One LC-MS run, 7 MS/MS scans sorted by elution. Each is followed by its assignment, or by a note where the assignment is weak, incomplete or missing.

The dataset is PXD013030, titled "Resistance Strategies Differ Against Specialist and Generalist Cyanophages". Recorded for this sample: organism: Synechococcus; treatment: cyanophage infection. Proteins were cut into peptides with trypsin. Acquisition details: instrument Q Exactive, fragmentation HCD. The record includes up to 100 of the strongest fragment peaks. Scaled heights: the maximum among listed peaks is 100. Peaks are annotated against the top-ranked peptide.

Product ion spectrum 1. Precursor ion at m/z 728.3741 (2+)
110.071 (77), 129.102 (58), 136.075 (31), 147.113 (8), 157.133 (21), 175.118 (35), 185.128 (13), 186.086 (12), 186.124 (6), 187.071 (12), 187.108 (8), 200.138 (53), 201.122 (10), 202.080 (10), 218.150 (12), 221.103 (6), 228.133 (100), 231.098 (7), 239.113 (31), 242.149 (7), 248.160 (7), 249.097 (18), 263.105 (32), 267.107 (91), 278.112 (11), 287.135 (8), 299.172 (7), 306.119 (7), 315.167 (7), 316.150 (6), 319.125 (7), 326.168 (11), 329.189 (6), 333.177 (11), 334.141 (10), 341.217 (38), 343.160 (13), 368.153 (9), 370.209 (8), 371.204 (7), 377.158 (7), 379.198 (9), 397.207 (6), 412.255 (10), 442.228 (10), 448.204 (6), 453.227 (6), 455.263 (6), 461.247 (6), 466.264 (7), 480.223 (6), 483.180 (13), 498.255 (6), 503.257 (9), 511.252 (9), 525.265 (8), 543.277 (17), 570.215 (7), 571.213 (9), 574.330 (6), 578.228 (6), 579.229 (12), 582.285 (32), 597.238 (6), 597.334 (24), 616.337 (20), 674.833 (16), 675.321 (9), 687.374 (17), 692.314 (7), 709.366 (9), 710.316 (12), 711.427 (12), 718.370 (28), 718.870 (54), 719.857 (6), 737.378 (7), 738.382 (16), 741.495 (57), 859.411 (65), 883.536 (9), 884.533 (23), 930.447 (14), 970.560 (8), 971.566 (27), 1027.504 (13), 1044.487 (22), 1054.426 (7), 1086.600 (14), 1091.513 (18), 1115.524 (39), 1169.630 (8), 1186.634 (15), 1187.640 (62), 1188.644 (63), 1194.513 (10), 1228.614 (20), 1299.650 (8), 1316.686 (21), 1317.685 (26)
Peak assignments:
* 147.113 = y1 +K
* 448.204 = y4 +ADD
* 859.411 = y9
* 930.447 = y10 +A
* 1044.487 = y11 +N
* 1115.524 = y12 +A
* 1228.614 = y13 +I
* 1299.650 = y14 +A
* 228.133 = b2 +[+57.0215]-VA
* 341.217 = b3 +I
* 412.255 = b4 +A
* 597.334 = b6 +NA
* 129.102 = a1
* 200.138 = a2
* 719.857 = prec-NH3 2+
* 299.172 = int IAN
* 315.167 = int GTGV
* 343.160 = int GVAD
* 370.209 = int AIAN
Plausible peptides:
#1 [+57.0215]-VAIANAPGTGVADDK | 85%
#2 something else | 15%

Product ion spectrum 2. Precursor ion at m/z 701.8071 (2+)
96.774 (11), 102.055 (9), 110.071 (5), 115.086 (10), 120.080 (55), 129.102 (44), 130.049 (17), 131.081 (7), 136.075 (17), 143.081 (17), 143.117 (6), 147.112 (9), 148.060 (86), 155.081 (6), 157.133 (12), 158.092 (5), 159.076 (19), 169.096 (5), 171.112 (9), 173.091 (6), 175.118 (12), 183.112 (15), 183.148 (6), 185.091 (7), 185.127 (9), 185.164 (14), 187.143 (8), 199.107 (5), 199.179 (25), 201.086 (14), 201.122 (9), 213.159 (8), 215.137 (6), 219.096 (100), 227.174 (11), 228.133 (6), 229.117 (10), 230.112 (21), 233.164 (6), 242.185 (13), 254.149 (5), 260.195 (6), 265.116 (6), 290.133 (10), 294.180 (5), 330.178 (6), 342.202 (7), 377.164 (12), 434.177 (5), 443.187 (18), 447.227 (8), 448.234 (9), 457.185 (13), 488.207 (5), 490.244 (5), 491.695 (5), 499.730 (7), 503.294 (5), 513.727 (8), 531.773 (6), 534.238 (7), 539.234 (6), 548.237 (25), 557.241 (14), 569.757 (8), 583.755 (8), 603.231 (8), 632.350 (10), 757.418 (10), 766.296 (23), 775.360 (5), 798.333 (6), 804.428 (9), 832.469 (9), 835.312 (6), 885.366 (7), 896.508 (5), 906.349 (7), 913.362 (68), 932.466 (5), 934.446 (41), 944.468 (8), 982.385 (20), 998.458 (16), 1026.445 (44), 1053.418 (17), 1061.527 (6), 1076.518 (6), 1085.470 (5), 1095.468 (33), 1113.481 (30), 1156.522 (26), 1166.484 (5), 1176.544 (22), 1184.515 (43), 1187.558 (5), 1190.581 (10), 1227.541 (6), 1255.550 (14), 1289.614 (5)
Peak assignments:
* 148.060 = y1 +E
* 219.096 = y2 +A
* 290.133 = y3 +A
* 377.164 = y4 +S
* 490.244 = y5 +L
* 488.207 = b4
* 603.231 = b5 +D
* 766.296 = b6 +Y
* 913.362 = b7 +F
* 457.185 = b7 2+
* 1026.445 = b8 +L
* 513.727 = b8 2+
* 1113.481 = b9 +S
* 557.241 = b9 2+
* 1184.515 = b10 +A
* 1255.550 = b11 +A
* 130.049 = y1-H2O
* 201.086 = y2-H2O
* 1095.468 = b9-H2O
* 548.237 = b9-H2O 2+
* 583.755 = b10-H2O 2+
* 885.366 = a7
* 998.458 = a8
* 1156.522 = a10
* 115.086 = int AA-CO
* 131.081 = int SA-CO
* 143.081 = int AA
* 159.076 = int SA
* 183.112 = int LS-H2O
* 201.122 = int LS
* 230.112 = int SAA
* 102.055 = imm(E)
* 120.080 = imm(F)
* 136.075 = imm(Y)
Plausible peptides:
#1 DTDRDYFLSAAE | 99%

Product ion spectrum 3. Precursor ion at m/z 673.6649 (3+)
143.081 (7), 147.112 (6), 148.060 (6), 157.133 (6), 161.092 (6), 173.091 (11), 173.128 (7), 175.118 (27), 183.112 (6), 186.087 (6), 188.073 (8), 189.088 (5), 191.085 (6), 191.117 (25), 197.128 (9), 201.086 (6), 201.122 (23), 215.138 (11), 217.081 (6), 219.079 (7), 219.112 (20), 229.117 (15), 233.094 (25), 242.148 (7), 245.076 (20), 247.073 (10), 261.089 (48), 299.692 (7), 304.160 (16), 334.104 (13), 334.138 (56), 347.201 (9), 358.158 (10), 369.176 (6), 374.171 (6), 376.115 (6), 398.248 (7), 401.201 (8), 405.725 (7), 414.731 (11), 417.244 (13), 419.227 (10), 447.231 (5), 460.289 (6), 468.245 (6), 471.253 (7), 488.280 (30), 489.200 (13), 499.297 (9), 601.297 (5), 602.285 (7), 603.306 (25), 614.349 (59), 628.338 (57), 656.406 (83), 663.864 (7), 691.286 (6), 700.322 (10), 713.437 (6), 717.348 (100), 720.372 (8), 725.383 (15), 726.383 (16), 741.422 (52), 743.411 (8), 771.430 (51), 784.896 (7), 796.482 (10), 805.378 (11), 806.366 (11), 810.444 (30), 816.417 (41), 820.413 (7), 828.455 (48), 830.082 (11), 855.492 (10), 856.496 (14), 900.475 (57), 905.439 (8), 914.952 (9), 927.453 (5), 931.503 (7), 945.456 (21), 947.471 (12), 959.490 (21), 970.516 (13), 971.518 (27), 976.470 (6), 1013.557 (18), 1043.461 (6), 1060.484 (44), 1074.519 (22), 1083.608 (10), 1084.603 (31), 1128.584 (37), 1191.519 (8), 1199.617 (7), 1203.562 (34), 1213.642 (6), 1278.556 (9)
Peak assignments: nothing assigned
Plausible peptides: no confident match

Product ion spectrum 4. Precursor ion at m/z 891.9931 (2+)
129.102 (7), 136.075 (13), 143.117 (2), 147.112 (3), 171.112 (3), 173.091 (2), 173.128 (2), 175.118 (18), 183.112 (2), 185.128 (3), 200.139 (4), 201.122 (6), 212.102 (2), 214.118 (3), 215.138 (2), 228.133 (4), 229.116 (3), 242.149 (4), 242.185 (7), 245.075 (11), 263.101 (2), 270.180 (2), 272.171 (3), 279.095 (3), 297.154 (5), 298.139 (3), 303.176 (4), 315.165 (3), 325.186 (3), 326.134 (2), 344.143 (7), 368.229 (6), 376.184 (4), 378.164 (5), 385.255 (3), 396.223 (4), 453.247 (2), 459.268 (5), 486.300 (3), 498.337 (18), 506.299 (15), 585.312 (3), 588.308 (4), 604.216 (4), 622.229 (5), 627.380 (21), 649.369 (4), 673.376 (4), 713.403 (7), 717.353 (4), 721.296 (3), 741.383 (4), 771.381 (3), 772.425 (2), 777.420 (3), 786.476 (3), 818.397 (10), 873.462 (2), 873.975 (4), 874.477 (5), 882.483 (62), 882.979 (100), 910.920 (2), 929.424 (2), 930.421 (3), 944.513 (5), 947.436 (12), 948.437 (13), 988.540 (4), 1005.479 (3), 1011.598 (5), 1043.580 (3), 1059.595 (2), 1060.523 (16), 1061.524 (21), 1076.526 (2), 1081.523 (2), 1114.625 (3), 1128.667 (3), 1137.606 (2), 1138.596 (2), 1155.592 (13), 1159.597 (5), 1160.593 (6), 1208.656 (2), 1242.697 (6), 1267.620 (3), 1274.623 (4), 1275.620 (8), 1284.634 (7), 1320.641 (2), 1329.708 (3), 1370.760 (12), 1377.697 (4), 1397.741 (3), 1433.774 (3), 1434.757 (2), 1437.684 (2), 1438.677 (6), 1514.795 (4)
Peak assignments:
* 175.118 = y1 +R
* 385.255 = y3 +PI
* 498.337 = y4 +L
* 627.380 = y5 +E
* 1011.598 = y8 +RLD
* 506.299 = y8 2+
* 713.403 = y12 2+
* 228.133 = b2 +QV
* 771.381 = b7
* 1155.592 = b10 +RLD
* 1284.634 = b11 +E
* 368.229 = y3-NH3
* 1208.656 = y10-NH3
* 1267.620 = b11-NH3
* 200.139 = a2
* 882.483 = prec-H2O 2+
* 882.979 = prec-NH3 2+
* 173.128 = int TV-CO
* 183.112 = int TV-H2O
* 201.122 = int TV
* 229.116 = int VE
* 245.075 = int DE
Plausible peptides:
#1 QVETVVDRLDELPIR at M+1 | 98%

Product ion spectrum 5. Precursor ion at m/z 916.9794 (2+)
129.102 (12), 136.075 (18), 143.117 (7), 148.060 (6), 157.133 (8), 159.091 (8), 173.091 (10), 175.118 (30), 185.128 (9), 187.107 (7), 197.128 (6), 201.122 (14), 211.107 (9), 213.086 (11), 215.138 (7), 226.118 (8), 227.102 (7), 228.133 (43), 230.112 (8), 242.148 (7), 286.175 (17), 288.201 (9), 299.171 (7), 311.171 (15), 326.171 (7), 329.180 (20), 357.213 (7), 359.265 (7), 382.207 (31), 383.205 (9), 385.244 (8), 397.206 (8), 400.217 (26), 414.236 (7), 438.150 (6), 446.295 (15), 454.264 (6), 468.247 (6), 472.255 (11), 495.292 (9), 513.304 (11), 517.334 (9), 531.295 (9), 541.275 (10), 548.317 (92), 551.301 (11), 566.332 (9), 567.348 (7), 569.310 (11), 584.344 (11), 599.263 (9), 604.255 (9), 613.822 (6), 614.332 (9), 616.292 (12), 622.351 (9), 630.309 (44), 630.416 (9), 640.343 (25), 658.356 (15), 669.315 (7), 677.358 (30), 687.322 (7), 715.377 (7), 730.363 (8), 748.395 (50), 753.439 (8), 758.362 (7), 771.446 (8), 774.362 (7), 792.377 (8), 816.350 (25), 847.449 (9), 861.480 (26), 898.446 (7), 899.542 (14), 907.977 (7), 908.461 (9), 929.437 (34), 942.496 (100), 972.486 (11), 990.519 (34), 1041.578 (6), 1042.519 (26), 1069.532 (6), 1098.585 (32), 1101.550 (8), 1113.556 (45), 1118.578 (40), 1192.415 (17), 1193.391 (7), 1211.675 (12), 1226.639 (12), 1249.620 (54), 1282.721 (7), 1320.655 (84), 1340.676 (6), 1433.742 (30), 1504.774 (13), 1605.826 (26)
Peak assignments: nothing assigned
Plausible peptides: unknown

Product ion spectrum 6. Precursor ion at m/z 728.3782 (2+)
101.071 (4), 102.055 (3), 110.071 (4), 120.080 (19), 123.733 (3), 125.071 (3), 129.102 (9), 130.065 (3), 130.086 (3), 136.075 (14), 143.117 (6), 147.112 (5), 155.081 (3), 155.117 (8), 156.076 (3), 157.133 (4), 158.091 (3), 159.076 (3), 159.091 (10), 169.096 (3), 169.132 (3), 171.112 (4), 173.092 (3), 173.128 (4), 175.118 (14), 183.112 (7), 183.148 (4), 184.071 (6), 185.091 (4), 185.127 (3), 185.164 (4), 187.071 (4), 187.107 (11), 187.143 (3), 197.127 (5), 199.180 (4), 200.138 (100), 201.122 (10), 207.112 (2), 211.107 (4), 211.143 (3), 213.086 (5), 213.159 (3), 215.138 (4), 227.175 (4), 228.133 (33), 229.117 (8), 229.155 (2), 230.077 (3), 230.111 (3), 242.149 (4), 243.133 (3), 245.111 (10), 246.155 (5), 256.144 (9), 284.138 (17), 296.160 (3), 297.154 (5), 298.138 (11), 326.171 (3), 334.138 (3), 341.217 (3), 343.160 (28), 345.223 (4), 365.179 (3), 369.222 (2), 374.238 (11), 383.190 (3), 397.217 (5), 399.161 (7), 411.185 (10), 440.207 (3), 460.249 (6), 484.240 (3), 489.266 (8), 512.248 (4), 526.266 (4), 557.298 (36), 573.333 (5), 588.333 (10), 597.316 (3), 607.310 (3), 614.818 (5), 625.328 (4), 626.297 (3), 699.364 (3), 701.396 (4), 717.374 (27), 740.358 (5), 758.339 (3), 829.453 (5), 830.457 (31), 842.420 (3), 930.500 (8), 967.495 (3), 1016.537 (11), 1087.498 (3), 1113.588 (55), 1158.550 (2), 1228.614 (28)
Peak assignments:
* 147.112 = y1 +K
* 374.238 = y4 +GGL
* 489.266 = y5 +D
* 588.333 = y6 +V
* 717.374 = y7 +E
* 830.457 = y8 +I
* 1016.537 = y9 +W
* 1113.588 = y10 +P
* 557.298 = y10 2+
* 1228.614 = y11 +D
* 228.133 = b2 +[+57.0215]-GL
* 343.160 = b3 +D
* 440.207 = b4 +P
* 626.297 = b5 +W
* 129.102 = y1-H2O
* 130.086 = y1-NH3
* 699.364 = y7-H2O
* 200.138 = a2
* 143.117 = int GL-CO
* 171.112 = int GL
* 185.091 = int DP-CO
* 201.122 = int LD-CO
* 213.086 = int DP
* 215.138 = int IE-CO
* 229.117 = int LD
* 230.077 = int DGG
* 243.133 = int IE
* 256.144 = int PW-CO
* 284.138 = int PW
* 326.171 = int LDP
* 512.248 = int LDPW
* 526.266 = int PWIE
* 625.328 = int PWIEV
* 740.358 = int PWIEVD
* 102.055 = imm(E)
* 159.091 = imm(W)
Plausible peptides:
#1 [+57.0215]-GLDPWIEVDGGLK | 65%
#2 something else | 35%

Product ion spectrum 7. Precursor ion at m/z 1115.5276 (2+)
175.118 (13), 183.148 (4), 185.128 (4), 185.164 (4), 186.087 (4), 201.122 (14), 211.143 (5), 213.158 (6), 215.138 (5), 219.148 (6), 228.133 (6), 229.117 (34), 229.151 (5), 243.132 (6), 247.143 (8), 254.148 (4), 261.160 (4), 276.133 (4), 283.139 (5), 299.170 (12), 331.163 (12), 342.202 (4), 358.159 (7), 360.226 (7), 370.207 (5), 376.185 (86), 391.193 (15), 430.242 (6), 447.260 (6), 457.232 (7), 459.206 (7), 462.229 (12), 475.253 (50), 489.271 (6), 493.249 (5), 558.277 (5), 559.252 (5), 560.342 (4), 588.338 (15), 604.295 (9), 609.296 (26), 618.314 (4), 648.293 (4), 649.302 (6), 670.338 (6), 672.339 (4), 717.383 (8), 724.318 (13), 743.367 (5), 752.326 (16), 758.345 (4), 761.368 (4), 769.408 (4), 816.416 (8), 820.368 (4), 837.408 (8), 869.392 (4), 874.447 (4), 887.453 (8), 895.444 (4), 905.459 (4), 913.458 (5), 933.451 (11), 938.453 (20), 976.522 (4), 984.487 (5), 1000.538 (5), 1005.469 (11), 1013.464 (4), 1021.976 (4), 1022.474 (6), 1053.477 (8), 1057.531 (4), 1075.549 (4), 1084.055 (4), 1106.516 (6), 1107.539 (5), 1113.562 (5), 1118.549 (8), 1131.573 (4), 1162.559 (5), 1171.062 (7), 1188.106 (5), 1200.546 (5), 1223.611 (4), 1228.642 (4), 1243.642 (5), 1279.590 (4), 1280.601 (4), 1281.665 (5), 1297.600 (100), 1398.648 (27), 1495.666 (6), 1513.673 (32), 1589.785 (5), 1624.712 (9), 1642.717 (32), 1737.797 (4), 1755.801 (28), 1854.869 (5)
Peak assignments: nothing assigned
Plausible peptides: none found